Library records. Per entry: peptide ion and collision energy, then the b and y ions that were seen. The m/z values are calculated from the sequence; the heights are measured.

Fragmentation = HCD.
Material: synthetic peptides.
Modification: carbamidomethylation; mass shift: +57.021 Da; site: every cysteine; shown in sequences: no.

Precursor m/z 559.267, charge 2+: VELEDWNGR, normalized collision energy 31
• mz 175.12 abund 2 "y1"
• mz 229.12 abund 63 "b2"
• mz 232.14 abund 5 "y2"
• mz 342.20 abund 6 "b3"
• mz 346.18 abund 8 "y3"
• mz 445.21 abund 3 "y7++"
• mz 471.24 abund 1 "b4"
• mz 532.26 abund 31 "y4"
• mz 647.29 abund 47 "y5"
• mz 776.33 abund 55 "y6"
• mz 889.42 abund 100 "y7"
• mz 1018.46 abund 22 "y8"

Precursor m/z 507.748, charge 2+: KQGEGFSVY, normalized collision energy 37
• mz 182.08 abund 100 "y1"
• mz 257.16 abund 5 "b2"
• mz 281.15 abund 8 "y2"
• mz 314.18 abund 3 "b3"
• mz 367.68 abund 2 "b7++"
• mz 443.22 abund 4 "b4"
• mz 500.25 abund 8 "b5"
• mz 647.31 abund 13 "b6"
• mz 734.35 abund 25 "b7"
• mz 833.42 abund 6 "b8"

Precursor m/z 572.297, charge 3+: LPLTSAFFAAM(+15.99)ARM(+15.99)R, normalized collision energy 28
• mz 211.14 abund 50 "b2"
• mz 324.23 abund 8 "b3"
• mz 425.28 abund 6 "b4"
• mz 493.24 abund 4 "y8++"
• mz 566.77 abund 13 "y9++"
• mz 602.29 abund 13 "y10++"
• mz 645.81 abund 38 "y11++"
• mz 696.33 abund 100 "y5"
• mz 752.87 abund 69 "y13++"
• mz 801.40 abund 27 "y14++"